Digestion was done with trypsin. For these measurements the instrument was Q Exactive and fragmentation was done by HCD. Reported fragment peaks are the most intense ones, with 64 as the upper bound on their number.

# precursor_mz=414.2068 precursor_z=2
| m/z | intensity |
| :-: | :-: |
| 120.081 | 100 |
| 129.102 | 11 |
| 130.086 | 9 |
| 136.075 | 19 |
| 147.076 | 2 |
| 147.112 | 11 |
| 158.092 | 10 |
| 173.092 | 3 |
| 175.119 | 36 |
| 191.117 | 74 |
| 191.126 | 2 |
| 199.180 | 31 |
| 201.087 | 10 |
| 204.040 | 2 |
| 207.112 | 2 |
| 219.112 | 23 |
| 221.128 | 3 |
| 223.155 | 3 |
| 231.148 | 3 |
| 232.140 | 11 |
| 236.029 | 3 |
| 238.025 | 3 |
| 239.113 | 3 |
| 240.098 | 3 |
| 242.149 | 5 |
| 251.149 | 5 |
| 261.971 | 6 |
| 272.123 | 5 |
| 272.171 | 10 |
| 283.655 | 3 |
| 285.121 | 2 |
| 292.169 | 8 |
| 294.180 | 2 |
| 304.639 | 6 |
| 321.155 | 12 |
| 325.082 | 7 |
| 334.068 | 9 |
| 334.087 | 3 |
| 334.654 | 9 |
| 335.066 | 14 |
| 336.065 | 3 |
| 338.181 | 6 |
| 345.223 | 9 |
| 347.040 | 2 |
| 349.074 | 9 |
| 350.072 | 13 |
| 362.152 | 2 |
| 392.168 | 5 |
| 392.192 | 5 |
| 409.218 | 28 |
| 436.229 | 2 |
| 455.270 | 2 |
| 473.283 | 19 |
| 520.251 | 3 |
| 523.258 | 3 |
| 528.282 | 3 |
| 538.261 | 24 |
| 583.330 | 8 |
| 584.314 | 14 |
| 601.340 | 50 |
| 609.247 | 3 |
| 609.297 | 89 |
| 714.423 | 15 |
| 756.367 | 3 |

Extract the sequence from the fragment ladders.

The precursor ion at m/z 414.2068 carries charge 2+, so its neutral mass is 826.399 Da.

From the C-terminus, the y series, with water plus one proton (19.018) as its origin:
y1 175.119: +156.101 = R
y2 338.181: +163.062 = Y
y3 409.218: +71.037 = A
y4 538.261: +129.043 = E
y5 609.297: +71.036 = A
y6 756.367: +147.070 = F
The gap from the last y ion to the whole peptide (MH+) is 71.04, which corresponds to A

The matched sequence, AFAEAYR, has a theoretical mass of 826.397 Da.

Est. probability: 0.99
Marked peaks: {"imm. F": 120.08, "imm. Y": 136.08, "y1-NH3": 158.09, "int(AE-CO)": 173.09, "y1": 175.12, "a2": 191.12, "int(AE)": 201.09, "b2": 219.11, "int(AEA)": 272.12, "y2-NH3": 321.16, "y2": 338.18, "y3-NH3": 392.19, "y3": 409.22, "y4-H2O": 520.25, "y4": 538.26, "y5": 609.30, "y6": 756.37}